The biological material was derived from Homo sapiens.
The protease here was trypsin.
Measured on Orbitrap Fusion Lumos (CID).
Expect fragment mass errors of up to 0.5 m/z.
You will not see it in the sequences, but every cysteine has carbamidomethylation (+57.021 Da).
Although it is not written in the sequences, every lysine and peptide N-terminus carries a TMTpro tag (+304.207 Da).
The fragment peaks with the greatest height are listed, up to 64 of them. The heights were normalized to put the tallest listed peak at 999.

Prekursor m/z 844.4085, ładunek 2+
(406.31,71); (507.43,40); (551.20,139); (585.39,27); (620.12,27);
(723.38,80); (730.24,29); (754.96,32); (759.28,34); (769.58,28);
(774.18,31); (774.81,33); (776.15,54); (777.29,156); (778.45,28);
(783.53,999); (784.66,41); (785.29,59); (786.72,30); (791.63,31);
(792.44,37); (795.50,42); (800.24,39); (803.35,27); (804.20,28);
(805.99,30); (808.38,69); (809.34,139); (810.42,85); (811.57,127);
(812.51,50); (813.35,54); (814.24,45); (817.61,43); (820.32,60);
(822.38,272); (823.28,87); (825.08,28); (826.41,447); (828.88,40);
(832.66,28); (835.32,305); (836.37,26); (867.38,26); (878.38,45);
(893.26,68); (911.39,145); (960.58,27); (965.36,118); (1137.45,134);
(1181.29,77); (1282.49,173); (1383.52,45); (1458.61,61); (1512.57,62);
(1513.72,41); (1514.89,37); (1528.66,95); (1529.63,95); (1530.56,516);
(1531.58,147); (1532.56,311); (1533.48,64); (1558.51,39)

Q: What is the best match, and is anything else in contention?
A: TTSESTPESMSAR 0.99

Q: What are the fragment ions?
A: 551.20 y5, 777.29 y7, 878.38 y8, 965.36 y9, 1282.49 y12, 406.31 b1, 723.38 b4, 911.39 b6, 1137.45 b8, 759.28 y7-18, 792.44 b5-18, 835.32 prec-18^2, 778.45 y7 isotope

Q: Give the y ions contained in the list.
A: y5, y7, y8, y9 and y12.